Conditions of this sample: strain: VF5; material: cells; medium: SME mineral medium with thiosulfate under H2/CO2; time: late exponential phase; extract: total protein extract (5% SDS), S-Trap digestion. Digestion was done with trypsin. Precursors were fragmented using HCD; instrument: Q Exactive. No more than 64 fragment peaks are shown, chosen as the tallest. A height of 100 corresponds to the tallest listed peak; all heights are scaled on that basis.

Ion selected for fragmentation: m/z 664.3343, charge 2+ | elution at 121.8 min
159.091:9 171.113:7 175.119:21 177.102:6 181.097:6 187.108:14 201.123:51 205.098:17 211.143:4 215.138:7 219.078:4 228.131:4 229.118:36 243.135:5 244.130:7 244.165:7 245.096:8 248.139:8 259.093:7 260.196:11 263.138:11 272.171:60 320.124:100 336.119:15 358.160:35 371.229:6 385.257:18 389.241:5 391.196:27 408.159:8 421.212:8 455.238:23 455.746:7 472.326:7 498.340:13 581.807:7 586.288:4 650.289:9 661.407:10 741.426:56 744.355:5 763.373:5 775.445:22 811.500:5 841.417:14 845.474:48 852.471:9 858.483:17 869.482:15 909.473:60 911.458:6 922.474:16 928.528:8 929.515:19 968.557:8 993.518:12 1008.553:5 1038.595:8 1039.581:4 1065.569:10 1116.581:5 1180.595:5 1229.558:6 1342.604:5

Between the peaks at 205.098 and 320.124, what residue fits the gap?
Here the gap is 115.026, a match for aspartate (D) with its residue mass of 115.027.

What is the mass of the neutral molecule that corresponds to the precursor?
1326.654 Da, i.e. (m/z − 1.00728) × 2.

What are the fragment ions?
260.196 [y2], 389.241 [y3], 909.473 [y7], 455.238 [y7(2+)], 1008.553 [y8], 1180.595 [y10], 205.098 [b2], 320.124 [b3], 371.229 [y3-18], 845.474 [y7-64], 177.102 [a2], 408.159 [int. PM(+15.99)Y], 650.289 [int. PM(+15.99)YIE], 763.373 [int. PM(+15.99)YIEL]

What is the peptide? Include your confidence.
FGDVPM(+15.99)YIELK
Estimated confidence: 99%

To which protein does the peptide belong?
Myo-inositol-1-phosphate synthase GAPDH-like domain-containing protein (aq_1763, O67641), residues 288 to 298.

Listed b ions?
b2 and b3.